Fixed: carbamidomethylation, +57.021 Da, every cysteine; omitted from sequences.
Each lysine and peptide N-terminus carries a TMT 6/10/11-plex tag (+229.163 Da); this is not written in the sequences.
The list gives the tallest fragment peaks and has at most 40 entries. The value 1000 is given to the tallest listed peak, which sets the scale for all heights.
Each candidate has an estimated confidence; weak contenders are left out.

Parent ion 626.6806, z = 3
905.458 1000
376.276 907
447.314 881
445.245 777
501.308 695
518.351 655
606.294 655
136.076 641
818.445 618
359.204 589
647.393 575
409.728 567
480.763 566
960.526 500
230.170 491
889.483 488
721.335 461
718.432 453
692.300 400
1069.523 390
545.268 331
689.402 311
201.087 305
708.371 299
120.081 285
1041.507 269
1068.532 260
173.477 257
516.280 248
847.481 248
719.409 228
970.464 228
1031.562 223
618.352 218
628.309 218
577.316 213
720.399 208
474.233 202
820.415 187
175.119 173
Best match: TSASLEAAAEAEAAK 99%
PTMs: only the fixed ones
Chemical formula: C74[13C]8H138N18[15N]2O29
Precursor error: +2.8 ppm
Intensity explained: 37%
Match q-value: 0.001
Taxon: Chlamydomonas reinhardtii
Labelled peaks: cleaved tag 230.170; y1 376.276; y2 447.314; y3 518.351; y4 647.393; b5 689.402; y5 718.432; b6 818.445; y6 847.481; b7 889.483; b8 960.526; b9 1031.562

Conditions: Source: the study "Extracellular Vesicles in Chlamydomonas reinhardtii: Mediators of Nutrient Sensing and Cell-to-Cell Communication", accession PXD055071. Taxonomy: Chlamydomonas reinhardtii. The sample: material: extracellular vesicles from culture medium. enzyme=trypsin. Instrument used: Orbitrap Fusion. Fragmentation used: HCD.